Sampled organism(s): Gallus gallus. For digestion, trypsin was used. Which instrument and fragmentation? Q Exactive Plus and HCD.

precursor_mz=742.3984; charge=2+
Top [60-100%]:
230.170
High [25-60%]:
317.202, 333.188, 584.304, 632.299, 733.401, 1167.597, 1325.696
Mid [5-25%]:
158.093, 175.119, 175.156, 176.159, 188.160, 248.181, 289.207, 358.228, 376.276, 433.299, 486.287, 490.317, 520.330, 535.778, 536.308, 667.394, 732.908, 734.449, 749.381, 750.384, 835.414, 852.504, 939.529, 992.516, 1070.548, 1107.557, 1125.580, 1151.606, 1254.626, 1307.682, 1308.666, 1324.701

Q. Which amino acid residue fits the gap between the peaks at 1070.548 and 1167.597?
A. A gap of 97.049 fits proline (P), residue mass 97.053.

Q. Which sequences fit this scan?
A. (+229.16)-SPPLLDSPDASR
How sure: confident, 98%

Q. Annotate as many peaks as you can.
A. 158.09 (y(1)-NH3), 175.12 (y(1)), 230.17 (tag ion), 289.21 (a(1)), 317.20 (b(1)), 333.19 (y(3)), 535.78 (y(10)++), 536.31 (internal-PPLLD), 584.30 (y(11)++), 632.30 (y(6)), 733.40 (prec-H2O++), 852.50 (b(6)), 939.53 (b(7)), 1070.55 (y(10)), 1151.61 (b(9)), 1167.60 (y(11))

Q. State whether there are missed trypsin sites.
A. None were missed.

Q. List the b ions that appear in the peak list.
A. b1, b6, b7 and b9.